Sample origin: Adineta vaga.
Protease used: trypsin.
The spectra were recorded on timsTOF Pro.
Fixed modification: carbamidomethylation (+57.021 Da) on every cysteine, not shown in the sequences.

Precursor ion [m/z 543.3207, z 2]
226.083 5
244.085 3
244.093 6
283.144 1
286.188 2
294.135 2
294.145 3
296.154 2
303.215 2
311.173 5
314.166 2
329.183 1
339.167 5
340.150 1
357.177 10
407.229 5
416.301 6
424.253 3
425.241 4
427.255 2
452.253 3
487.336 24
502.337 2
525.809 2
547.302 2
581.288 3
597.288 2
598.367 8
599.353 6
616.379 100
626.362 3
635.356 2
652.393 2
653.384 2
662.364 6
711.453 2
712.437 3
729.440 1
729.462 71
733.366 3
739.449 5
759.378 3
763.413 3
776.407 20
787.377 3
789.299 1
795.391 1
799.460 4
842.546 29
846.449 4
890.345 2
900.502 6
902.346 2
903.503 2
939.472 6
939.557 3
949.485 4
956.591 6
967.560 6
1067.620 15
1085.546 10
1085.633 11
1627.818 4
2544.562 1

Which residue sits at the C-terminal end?
Arginine, R.

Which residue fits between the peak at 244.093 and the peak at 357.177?
The spacing comes out at 113.084. That corresponds to leucine or isoleucine (L/I), residue mass 113.084.

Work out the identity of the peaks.
303.215 -> y2 +KR | 416.301 -> y3 +L | 487.336 -> y4 +A | 616.379 -> y5 +E | 729.462 -> y6 +I | 842.546 -> y7 +L | 956.591 -> y8 +N | 244.093 -> b2 +EN | 357.177 -> b3 +L | 286.188 -> y2-NH3 | 598.367 -> y5-H2O | 599.353 -> y5-NH3 | 711.453 -> y6-H2O | 712.437 -> y6-NH3 | 939.557 -> y8-NH3 | 226.083 -> b2-H2O | 339.167 -> b3-H2O | 340.150 -> b3-NH3 | 452.253 -> b4-H2O | 581.288 -> b5-H2O | 329.183 -> a3 | 1085.633 -> parent | 427.255 -> LIEA internal

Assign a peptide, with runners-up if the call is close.
ENLIEALKR
Certainty: near certain, 99%

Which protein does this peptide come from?
RRM domain-containing protein (JYZ213_LOCUS38767, A0A815M763, Adineta steineri), residues 123 to 131 (other genes whose proteins hold it: 4).

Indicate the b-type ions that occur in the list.
b2 and b3.